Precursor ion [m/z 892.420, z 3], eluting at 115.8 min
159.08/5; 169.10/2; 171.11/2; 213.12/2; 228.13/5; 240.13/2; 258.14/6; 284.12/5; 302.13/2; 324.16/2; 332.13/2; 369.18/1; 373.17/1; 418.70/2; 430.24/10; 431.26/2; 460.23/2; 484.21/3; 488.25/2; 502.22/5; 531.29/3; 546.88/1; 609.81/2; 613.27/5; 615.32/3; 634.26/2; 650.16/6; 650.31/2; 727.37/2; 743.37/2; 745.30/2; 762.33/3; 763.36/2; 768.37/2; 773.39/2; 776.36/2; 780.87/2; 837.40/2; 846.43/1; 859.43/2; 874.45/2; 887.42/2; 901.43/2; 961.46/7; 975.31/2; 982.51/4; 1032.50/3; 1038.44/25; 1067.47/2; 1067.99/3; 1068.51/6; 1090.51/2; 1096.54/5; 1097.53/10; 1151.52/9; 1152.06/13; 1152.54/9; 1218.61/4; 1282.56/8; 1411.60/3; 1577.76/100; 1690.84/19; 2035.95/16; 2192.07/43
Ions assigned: 159.08 [b2] | 171.11 [AV internal] | 228.13 [VQ internal] | 240.13 [b3-H2O] | 258.14 [b3] | 369.18 [b4-NH3] | 430.24 [y4] | 488.25 [PFDK internal] | 531.29 [y5] | 609.81 [y11(2+)] | 773.39 [y7] | 780.87 [y14-NH3(2+)] | 837.40 [y15-NH3(2+)] | 874.45 [y8] | 887.42 [b9-H3PO4] | 901.43 [y16-H2O(2+)] | 961.46 [y9] | 1067.47 [y18(2+)] | 1090.51 [y10] | 1096.54 [y20-H3PO4(2+)] | 1218.61 [y11] | 1577.76 [y14] | 1690.84 [y15] | 2035.95 [y18-H3PO4] | 2192.07 [y20-H3PO4]
Suggested sequence: SAVQGVS[+79.9663]FEIPFDKESTNQTPTGR, near certain, 99%
Monoisotopic mass: 2674.2276 Da | Backbone bonds with an ion: 12 of 23 | Source protein: Calmodulin-regulated spectrin-associated protein 2-like isoform X1 (LOC113040011, A0A6P6J1R9) | Position in protein: 422-445 | Order not fixed by the main ion series: S1-A2, Q4-V6, S7-E9, P11-D13, N18-Q19, P21-R24
Likely also present: DSVAEMLFEQDNEEK, charge 2, m/z 892.38; its peaks: 302.13 [b3] | 373.17 [b4] | 634.26 [y5] | 762.33 [y6] | 1038.44 [y8] | 1151.52 [y9] | 1282.56 [y10] | 1411.60 [y11]

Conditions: The sample under study is from Carassius carassius. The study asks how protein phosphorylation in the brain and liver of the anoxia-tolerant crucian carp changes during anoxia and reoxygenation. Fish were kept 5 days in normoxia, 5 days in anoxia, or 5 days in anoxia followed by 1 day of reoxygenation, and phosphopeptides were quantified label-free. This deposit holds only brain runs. Sample details: material: brain; extract: phosphopeptides (TiO2 enrichment). Enzymatic digestion was performed using trypsin. Instrument: Q Exactive.